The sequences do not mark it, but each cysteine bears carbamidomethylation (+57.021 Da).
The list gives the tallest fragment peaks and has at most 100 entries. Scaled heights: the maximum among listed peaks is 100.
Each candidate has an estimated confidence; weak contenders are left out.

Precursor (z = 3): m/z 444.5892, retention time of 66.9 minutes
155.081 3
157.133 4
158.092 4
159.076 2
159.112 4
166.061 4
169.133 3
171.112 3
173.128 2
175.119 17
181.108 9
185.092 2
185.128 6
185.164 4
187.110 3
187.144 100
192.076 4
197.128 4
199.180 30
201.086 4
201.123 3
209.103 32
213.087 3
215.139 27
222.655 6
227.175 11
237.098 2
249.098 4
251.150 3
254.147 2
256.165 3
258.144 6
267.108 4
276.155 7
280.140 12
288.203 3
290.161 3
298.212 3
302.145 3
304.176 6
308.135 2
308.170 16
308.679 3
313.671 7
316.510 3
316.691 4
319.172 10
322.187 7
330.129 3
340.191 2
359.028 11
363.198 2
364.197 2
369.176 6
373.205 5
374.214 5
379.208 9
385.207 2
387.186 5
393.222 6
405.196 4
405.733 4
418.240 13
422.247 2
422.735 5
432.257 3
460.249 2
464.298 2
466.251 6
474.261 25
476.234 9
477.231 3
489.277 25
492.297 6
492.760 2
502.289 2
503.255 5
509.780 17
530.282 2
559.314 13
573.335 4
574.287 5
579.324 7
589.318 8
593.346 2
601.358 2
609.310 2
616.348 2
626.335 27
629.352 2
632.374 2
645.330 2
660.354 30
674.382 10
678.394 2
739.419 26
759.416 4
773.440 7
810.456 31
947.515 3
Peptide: TLVAHALHAVGSR [99%]
PTMs: none
Mass error: -0.9 ppm
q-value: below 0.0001
Residues the ladder does not order: T1-L2, G11-S12
Peak assignments:
a2 187.144
internal AH 209.103
y8 810.456
y6 626.335
b2 215.139
y7 739.419
y9(2+) 474.261
y5 489.277
y1 175.119
y10(2+) 509.780
internal VAH 308.170
y4 418.240
y11(2+) 559.314
internal AHA 280.140
y3 319.172
internal VAHA 379.208
internal AH-CO 181.108
internal HAL 322.187
y6(2+) 313.671
b12(2+) 579.324
internal AL 185.128
internal AHAL 393.222
y8(2+) 405.733
y1-NH3 158.092
internal AL-CO 157.133
b2-H2O 197.128
y3-NH3 302.145
y9 947.515
internal VA 171.112
internal LH 251.150
y10(3+) 340.191
y6-NH3 609.310
b8(2+) 422.247
Looks chimeric with: LLALAEEK, charge 2, m/z 443.77; its peaks: b2 227.175, y2 276.155, b3 298.212, y3 405.196, y4 476.234, y5 589.318, y6 660.354, y7 773.440

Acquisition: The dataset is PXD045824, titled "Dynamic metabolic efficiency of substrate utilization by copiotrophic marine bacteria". Species in the dataset: Alteromonas macleodii and Ruegeria pomeroyi DSS-3. The sample: strain: DSS-3; material: cells; medium: acetate. Enzymatic digestion was performed using trypsin. Recorded on Orbitrap Fusion.